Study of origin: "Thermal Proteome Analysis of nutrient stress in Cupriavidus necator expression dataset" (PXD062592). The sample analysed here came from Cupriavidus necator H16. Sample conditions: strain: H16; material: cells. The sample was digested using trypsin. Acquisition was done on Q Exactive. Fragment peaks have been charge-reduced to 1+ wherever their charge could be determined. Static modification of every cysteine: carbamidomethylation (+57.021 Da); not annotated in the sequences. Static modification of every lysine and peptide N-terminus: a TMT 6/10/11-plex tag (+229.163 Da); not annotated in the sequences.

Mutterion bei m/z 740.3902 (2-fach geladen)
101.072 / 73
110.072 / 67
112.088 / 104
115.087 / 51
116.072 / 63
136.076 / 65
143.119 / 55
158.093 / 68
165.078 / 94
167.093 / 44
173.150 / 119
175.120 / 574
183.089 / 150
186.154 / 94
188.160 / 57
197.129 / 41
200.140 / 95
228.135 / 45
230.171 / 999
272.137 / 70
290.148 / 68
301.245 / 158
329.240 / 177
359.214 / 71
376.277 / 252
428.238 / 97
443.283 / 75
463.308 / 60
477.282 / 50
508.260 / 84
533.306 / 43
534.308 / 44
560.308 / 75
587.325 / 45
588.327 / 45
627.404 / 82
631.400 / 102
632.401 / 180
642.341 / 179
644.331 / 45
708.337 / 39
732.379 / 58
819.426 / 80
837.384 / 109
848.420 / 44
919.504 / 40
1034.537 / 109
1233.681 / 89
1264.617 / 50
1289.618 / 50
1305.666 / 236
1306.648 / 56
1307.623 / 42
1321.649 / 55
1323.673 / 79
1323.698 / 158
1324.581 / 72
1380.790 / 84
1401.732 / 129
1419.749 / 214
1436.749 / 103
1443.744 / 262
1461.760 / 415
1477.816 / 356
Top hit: VNFTVEDRDR (high, 99%)
Molecular formula: C60[13C]4H103N18[15N]O21
Theoretical neutral mass: 1478.7680 Da
Matched intensity: 36%
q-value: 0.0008
Source protein: Outer membrane protein assembly factor BamC (bamC, Q0KCC5)
Protein's organism: Cupriavidus necator
Precursor neutral mass: 1478.766 Da
Order not fixed by the main ion series: F3-E6
Interpreted peaks:
112.09: Imm-R-NH3
158.09: y1-NH3
175.12: y1
230.17: cleaved tag
272.14: y2-H2O
290.15: y2
301.25: a1
329.24: b1
428.24: y3-H2O
443.28: b2
644.33: b9-H2O 2+
919.50: b6
1034.54: b7
1305.67: b9